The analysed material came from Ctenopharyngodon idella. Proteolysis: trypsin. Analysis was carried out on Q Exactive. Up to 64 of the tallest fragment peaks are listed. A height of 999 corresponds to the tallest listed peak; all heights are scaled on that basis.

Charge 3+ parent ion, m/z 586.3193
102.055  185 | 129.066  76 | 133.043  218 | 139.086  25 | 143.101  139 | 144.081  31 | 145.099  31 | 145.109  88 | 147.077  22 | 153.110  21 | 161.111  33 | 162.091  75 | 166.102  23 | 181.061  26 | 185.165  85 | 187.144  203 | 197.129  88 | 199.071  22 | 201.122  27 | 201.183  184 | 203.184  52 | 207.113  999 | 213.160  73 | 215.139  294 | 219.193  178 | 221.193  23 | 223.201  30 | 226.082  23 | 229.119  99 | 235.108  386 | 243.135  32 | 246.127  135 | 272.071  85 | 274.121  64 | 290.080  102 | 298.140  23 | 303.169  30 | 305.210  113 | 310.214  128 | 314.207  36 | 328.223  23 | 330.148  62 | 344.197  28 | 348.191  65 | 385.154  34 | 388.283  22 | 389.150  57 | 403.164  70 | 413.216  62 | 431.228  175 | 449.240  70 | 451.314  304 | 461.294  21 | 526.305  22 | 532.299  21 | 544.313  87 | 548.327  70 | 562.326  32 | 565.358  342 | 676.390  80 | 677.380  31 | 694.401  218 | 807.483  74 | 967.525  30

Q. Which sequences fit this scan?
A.
- SFLTLVEC(cam)LENK(itraq8) | almost certain

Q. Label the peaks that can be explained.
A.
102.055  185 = Imm-E | 129.066  76 = ? | 133.043  218 = Imm-C(cam) | 139.086  25 = ? | 143.101  139 = ? | 144.081  31 = ? | 145.099  31 = ? | 145.109  88 = ? | 147.077  22 = ? | 153.110  21 = ? | 161.111  33 = ? | 162.091  75 = ? | 166.102  23 = ? | 181.061  26 = ? | 185.165  85 = internal LV-CO | 187.144  203 = internal LT-CO | 197.129  88 = internal LT-H2O | 199.071  22 = ? | 201.122  27 = internal VE-CO | 201.183  184 = ? | 203.184  52 = ? | 207.113  999 = a2+ | 213.160  73 = internal LV | 215.139  294 = internal LT | 219.193  178 = ? | 221.193  23 = ? | 223.201  30 = ? | 226.082  23 = ? | 229.119  99 = internal VE | 235.108  386 = b2+ | 243.135  32 = internal LE | 246.127  135 = internal C(cam)L-CO | 272.071  85 = internal EC(cam)-H2O | 274.121  64 = internal C(cam)L | 290.080  102 = internal EC(cam) | 298.140  23 = ? | 303.169  30 = ? | 305.210  113 = whole tag | 310.214  128 = internal LTL-H2O | 314.207  36 = internal TLV | 328.223  23 = internal LTL | 330.148  62 = ? | 344.197  28 = ? | 348.191  65 = b3+ | 385.154  34 = internal EC(cam)L-H2O | 388.283  22 = ? | 389.150  57 = internal VEC(cam) | 403.164  70 = internal EC(cam)L | 413.216  62 = ? | 431.228  175 = b4-H2O+ | 449.240  70 = b4+ | 451.314  304 = y1+ | 461.294  21 = ? | 526.305  22 = ? | 532.299  21 = ? | 544.313  87 = b5-H2O+ | 548.327  70 = y2-NH3+ | 562.326  32 = b5+ | 565.358  342 = y2+ | 676.390  80 = y3-H2O+ | 677.380  31 = y3-NH3+ | 694.401  218 = y3+ | 807.483  74 = y4+ | 967.525  30 = y5+

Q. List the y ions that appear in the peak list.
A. y1, y2, y3, y4 and y5.

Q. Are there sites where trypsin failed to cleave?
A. None were missed.

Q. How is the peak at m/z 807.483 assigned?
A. At m/z 807.483: y4+, corresponding to the last 4 residues (LENK), charge 1+.

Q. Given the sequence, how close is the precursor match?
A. The m/z calculates to 586.3201, so the error is -1.3 ppm.